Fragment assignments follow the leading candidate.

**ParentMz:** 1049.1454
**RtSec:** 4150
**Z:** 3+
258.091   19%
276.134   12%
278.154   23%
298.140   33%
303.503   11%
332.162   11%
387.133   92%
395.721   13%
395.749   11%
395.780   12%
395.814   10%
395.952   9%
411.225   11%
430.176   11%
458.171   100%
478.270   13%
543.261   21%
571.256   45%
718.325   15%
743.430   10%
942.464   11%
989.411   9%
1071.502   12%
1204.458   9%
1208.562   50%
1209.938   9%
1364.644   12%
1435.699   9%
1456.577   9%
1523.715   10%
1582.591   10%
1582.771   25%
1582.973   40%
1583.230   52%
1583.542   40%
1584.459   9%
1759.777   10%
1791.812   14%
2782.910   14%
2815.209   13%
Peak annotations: 258.091 b2 | 276.134 internal FQ | 278.154 y2 | 298.140 internal PEA | 332.162 internal PSF | 387.133 b3 | 411.225 internal PEAL | 430.176 a4 | 458.171 b4 | 478.270 y4 | 543.261 a5 | 571.256 b5 | 718.325 b6 | 942.464 y8 | 1071.502 y9 | 1208.562 y10 | 1364.644 y12 | 1435.699 y13
Candidate: C(cam)PEALFQPSFLGM(ox)ESAGVHETTFN(deam)SIMK, leaning, 70%; C(cam)PEALFQP(ox)SFLGMESAGVHETTFN(deam)SIMK, doubtful, 15%
Too few site-determining ions to place the modification firmly.
Taxon: Schistosoma mansoni; Observed mass: 3144.414 Da

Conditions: Organism: Schistosoma mansoni. The sample: material: esophageal fragment; time: adult, 45 days after mouse infection. Digestion enzyme: trypsin.